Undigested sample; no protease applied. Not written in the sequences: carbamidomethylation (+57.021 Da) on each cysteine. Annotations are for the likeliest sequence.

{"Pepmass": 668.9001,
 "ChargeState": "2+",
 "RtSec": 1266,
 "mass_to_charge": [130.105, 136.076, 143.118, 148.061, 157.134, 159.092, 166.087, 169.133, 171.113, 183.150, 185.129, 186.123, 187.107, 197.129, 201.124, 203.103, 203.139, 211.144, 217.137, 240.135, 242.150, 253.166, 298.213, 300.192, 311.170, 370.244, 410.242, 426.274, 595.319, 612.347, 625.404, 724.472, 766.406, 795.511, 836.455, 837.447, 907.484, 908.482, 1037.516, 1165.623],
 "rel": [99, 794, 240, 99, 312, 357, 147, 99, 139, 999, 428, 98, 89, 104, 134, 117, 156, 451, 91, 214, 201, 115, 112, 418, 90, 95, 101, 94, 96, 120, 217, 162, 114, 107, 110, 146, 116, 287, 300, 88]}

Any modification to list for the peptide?
No, none.

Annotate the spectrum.
203.139 y2; 300.192 y3; 185.129 b2; 298.213 b3; 426.274 b4; 625.404 b6; 724.472 b7; 795.511 b8; 410.242 y4-H2O; 766.406 y8-NH3; 157.134 a2; 242.150 AVA internal; 370.244 LQK internal

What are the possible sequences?
#1 LALQKAVANQPIA (very high, 99%)